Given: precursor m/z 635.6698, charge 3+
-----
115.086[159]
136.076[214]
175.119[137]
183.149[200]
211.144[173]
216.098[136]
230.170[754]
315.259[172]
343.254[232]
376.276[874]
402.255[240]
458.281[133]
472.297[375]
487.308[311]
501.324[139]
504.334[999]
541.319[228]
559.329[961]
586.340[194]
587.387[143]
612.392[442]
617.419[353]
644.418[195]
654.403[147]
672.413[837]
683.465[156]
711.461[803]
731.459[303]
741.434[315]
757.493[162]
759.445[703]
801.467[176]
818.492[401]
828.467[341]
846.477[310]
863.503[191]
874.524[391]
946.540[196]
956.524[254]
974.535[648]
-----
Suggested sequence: [+229.1629]-VEQM[+15.9949]DGGGEGLLSLVR
Est. probability: 90%
Modifications: a TMT 6/10/11-plex tag on the N-terminus and oxidation on M4 | Molecular formula: C77[13C]4H138N21[15N]O28S | Calculated mass: 1903.9876 Da | Matched intensity: 11% | Measured neutral mass: 1903.988 Da
Assigned peaks: 175.119 y1; 587.387 y5; 757.493 y7; 458.281 b2; 586.340 b3; 230.170 whole tag
Probable second peptide in the scan: [+229.1629]-IESLSSQLSNLQK[+229.1629], charge 3, m/z 635.71; its peaks: 376.276 y1; 472.297 b2; 504.334 y2; 559.329 b3; 617.419 y3; 672.413 b4; 731.459 y4; 759.445 b5; 818.492 y5; 846.477 b6; 974.535 b7

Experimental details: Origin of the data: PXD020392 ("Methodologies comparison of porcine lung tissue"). Species: Sus scrofa domesticus. The study compares lung proteomes of control pigs and pigs that breathed hydrogen sulfide, using this as a test case for MS2, SPS-MS3 and real-time-search MS3 acquisition of TMT-labelled peptides. All conditions are pooled in one TMT 11-plex, so each run holds a mix of control and H2S samples and differs only in acquisition method. Protease for the digest: trypsin. Mass spectrometer: Orbitrap Fusion Lumos. Fragmentation method: HCD.